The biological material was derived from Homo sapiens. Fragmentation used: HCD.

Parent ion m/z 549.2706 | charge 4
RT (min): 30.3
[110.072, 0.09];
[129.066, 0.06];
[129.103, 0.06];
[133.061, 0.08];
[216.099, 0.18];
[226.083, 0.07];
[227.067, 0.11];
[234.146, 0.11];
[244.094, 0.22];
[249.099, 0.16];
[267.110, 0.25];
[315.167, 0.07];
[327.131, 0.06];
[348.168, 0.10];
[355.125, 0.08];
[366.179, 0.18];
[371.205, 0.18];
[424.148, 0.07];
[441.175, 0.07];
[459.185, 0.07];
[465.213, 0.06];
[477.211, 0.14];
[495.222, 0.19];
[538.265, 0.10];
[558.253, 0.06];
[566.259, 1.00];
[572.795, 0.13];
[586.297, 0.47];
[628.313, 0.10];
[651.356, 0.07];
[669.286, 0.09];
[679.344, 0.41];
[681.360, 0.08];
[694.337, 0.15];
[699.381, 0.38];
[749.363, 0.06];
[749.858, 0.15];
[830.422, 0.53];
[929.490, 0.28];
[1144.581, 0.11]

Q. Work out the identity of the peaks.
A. 234.15 (y2 +SK); 371.21 (y3 +H); 586.30 (y5 +SQ); 699.38 (y6 +L); 830.42 (y7 +M); 929.49 (y8 +V); 1144.58 (y10 +SQ); 572.80 (y10(2+)); 694.34 (y12(2+) +DQ); 267.11 (b2 +EH); 366.18 (b3 +V); 495.22 (b4 +E); 566.26 (b5 +A); 679.34 (b6 +L); 129.10 (y1-H2O); 628.31 (y11-NH3(2+)); 749.36 (y13-H2O(2+)); 749.86 (y13-NH3(2+)); 249.10 (b2-H2O); 348.17 (b3-H2O); 477.21 (b4-H2O); 538.27 (a5); 216.10 (QS internal); 244.09 (QD internal); 315.17 (SQV internal); 459.19 (QDQS internal); 110.07 (Imm-H)

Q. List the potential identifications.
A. EHVEALQDQSQVMLSQHSK (prob. 99%)

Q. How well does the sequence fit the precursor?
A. By calculation the m/z is 549.2694, which means an error of +2.2 ppm.

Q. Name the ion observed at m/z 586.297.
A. m/z: 586.297 | Ion: y5 | Description: the last 5 residues (SQHSK), charge 1+